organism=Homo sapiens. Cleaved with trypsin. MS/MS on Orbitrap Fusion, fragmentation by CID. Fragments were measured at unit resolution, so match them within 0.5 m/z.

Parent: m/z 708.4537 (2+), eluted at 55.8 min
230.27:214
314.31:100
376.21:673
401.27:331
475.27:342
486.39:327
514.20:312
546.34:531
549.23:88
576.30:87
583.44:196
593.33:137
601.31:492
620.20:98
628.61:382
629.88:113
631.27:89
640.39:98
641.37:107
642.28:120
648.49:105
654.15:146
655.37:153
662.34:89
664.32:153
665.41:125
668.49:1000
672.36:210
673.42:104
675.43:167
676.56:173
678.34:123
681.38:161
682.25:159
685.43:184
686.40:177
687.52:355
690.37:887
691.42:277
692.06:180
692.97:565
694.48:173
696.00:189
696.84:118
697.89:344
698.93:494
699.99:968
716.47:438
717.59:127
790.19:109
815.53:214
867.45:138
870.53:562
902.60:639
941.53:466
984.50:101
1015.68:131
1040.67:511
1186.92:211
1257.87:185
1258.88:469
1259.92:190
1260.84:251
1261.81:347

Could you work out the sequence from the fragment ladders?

The precursor m/z of 708.4537 at charge 2+ translates to a neutral mass of 1414.893 Da.

From the C-terminus, the y series, with water plus one proton (19.018) as its origin:
y1 376.21: +357.19 = K(+229.16)
y2 475.27: +99.06 = V
y3 546.34: +71.07 = A
y(n) 716.47: +170.13 = maybe A + V, or G + L/I; order not shown
y(n) 815.53: +99.06 = V
y(n) 902.60: +87.07 = S
y(n) 1015.68: +113.08 = L/I
Subtract the last y ion from the whole peptide (MH+): 400.22 = maybe G + N, after taking off the terminal +229.16; order not shown

Beginning at a proton (1.007), read the b ions from the N-terminus:
b2 401.27: +400.26 = maybe G + N, after taking off the terminal +229.16; order not shown
b3 514.20: +112.93 = L/I
b4 601.31: +87.11 = S
b6 870.53: +269.22 = maybe L/I + R; order not shown
b7 941.53: +71.00 = A
b8 1040.67: +99.14 = V
Going from the last b ion to the whole peptide (MH+ minus water): 357.22 = K(+229.16)

Together the steps give [gap 400.26]LSV[gap 170.13]AVK(tmt), with each open stretch written as its mass. Leu and Ile weigh the same, so both are written L.

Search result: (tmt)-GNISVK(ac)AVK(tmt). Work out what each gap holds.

400.26 Da is (tmt)-GN, whose residues add up to 400.227.
170.13 Da is K(ac), whose residues add up to 170.106.
Peptide mass: 1414.891 Da (calculated).

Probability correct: 99%
Matched peaks: y1+ = 376.21 | b2+ = 401.27 | y2+ = 475.27 | a3+ = 486.39 | b3+ = 514.20 | y3+ = 546.34 | b4+ = 601.31 | a5+ = 672.36 | y4+ = 716.47 | y4+ 13C = 717.59 | y5+ = 815.53 | b6+ = 870.53 | y6+ = 902.60 | b7+ = 941.53 | y7+ = 1015.68 | b8+ = 1040.67